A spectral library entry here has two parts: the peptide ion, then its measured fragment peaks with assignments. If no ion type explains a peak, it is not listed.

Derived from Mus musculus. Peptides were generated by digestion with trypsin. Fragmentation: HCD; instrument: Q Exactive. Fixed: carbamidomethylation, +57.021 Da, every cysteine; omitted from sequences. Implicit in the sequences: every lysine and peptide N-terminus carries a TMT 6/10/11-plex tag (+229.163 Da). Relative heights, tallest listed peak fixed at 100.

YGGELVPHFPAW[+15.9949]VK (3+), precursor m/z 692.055
848.471 <38> b6+
845.507 <21> y5+
820.476 <5> a6+
749.402 <43> b5+
748.457 <6> y4+
721.408 <7> a5+
677.418 <6> y3+
659.408 <10> y3-H2O+
636.318 <31> b4+
475.344 <12> y2+
376.275 <46> y1+
371.171 <6> PAW[+15.9949] internal
235.119 <35> PH internal
230.170 <56> cleaved tag
207.124 <26> PH-CO internal
159.091 <5> W immonium
136.076 <22> Y immonium
120.081 <100> F immonium
110.071 <30> H immonium
102.055 <7> E immonium
Chance of being right: 90%